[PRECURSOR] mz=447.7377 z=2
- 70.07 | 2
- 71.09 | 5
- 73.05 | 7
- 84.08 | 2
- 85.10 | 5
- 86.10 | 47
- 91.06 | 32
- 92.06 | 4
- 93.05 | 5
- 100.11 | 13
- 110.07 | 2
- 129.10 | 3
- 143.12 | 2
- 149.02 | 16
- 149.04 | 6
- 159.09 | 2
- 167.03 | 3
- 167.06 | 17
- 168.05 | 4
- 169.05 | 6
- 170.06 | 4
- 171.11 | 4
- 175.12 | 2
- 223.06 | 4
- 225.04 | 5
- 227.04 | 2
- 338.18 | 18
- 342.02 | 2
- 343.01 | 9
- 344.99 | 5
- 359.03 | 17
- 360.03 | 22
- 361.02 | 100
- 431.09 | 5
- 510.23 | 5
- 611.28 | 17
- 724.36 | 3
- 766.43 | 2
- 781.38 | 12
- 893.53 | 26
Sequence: LGITGDYR (confidence 0.99)
Modifications: none
Calculated monoisotopic mass: 893.4607 Da
Explained intensity: 25%
Cleavages seen: 6 of 7
Taxon: Nitrososphaera viennensis
Peptide ends: one end was not made by the enzyme
Residues the ladder does not order: G5-D6
Fragment ions: 86.10 is immonium L/I | 338.18 is y2 | 611.28 is y5 | 781.38 is y7 | 510.23 is y4 | 171.11 is b2 | 724.36 is y6 | 175.12 is y1 | 143.12 is a2

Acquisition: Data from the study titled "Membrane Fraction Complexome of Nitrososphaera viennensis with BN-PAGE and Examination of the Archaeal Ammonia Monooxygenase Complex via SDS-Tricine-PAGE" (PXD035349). Derived from Nitrososphaera viennensis EN76. Sample details: strain: EN76; material: membrane fraction; medium: freshwater medium with ammonium chloride and pyruvate; setting: continuous bioreactor culture; extract: n-dodecyl-beta-D-maltoside solubilised membrane proteins, gel bands. Digestion enzyme: trypsin. Instrument for these spectra: Q Exactive HF. Charge deconvolution was applied to those fragments whose charge was readable.